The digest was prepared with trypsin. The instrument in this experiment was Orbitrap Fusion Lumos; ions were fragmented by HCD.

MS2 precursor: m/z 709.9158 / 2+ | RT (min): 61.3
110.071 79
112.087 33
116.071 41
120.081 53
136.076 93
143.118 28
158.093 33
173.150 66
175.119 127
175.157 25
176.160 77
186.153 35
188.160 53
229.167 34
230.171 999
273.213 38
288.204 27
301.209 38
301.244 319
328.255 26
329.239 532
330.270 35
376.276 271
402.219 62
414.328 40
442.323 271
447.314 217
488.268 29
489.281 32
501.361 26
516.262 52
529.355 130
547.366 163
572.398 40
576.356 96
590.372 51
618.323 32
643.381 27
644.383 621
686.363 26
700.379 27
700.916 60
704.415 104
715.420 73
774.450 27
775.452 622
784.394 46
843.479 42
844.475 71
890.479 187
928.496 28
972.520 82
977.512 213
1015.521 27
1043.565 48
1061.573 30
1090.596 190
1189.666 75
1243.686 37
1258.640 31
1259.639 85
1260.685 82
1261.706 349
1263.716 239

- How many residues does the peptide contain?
  9 residues long.

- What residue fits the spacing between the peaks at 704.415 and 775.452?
  A residue mass of 71.037, that of alanine (A), matches the observed gap of 71.037.

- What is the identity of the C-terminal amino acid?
  Lysine [K].

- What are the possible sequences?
  [TMT6plex]-VLSN[Deamidated]AQEAK[TMT6plex]
Estimated probability: 99%
Other possibilities: -

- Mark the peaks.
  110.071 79 none
112.087 33 none
116.071 41 none
120.081 53 none
136.076 93 none
143.118 28 none
158.093 33 none
173.150 66 none
175.119 127 none
175.157 25 none
176.160 77 none
186.153 35 none
188.160 53 none
229.167 34 none
230.171 999 whole tag
273.213 38 none
288.204 27 none
301.209 38 none
301.244 319 a1+
328.255 26 none
329.239 532 b1+
330.270 35 none
376.276 271 y1+
402.219 62 none
414.328 40 a2+
442.323 271 b2+
447.314 217 y2+
488.268 29 none
489.281 32 none
501.361 26 a3+
516.262 52 none
529.355 130 b3+
547.366 163 none
572.398 40 none
576.356 96 y3+
590.372 51 none
618.323 32 none
643.381 27 none
644.383 621 b4+
686.363 26 none
700.379 27 none
700.916 60 p-H2O++
704.415 104 y4+
715.420 73 b5+
774.450 27 none
775.452 622 y5+
784.394 46 none
843.479 42 b6+
844.475 71 none
890.479 187 y6+
928.496 28 none
972.520 82 b7+
977.512 213 y7+
1015.521 27 none
1043.565 48 b8+
1061.573 30 none
1090.596 190 y8+
1189.666 75 none
1243.686 37 none
1258.640 31 none
1259.639 85 none
1260.685 82 none
1261.706 349 none
1263.716 239 none

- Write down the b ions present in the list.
  b1, b2, b3, b4, b5, b6, b7 and b8.

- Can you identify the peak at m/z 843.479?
  That peak, m/z 843.479, is b6+: the first 6 residues (VLSNAQ), charge 1+.

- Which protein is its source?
  Glutamine--fructose-6-phosphate aminotransferase [isomerizing] (glmS, Q31QV3), residues 564 to 572.